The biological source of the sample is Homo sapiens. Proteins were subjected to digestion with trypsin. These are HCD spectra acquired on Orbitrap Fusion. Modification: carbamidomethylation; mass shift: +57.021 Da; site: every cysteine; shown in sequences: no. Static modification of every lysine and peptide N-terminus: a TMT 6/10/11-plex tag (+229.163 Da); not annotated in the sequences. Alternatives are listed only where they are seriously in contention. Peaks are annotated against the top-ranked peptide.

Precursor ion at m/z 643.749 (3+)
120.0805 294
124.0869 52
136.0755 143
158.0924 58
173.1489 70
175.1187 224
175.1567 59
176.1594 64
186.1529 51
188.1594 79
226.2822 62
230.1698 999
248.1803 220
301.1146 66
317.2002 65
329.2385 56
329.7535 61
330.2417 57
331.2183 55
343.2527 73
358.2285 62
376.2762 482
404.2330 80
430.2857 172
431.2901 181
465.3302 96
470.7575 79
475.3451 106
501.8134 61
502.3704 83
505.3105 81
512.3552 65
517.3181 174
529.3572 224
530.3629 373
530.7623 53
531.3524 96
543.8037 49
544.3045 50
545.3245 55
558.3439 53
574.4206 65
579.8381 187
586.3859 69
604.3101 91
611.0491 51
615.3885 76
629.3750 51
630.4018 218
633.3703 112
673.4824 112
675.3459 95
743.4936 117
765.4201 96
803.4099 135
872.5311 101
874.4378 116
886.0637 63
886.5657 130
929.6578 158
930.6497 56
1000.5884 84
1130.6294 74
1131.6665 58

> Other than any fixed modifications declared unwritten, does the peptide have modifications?
No reportable modification.

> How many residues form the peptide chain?
Length: 11 residues.

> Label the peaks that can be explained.
| m/z | ion |
|---|---|
| 376.2762 | y1 +K |
| 929.6578 | y4 +PVK |
| 465.3302 | y4^2+ |
| 529.3572 | y5^2+ +Q |
| 317.2002 | b1 +S |
| 404.2330 | b2 +S |
| 517.3181 | b3 +L |
| 630.4018 | b4 +L |
| 743.4936 | b5 +I |
| 872.5311 | b6 +E |
| 1000.5884 | b7 +Q |
| 230.1698 | cleaved tag |

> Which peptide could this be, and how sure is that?
- SSLLIEQPVKK (99%)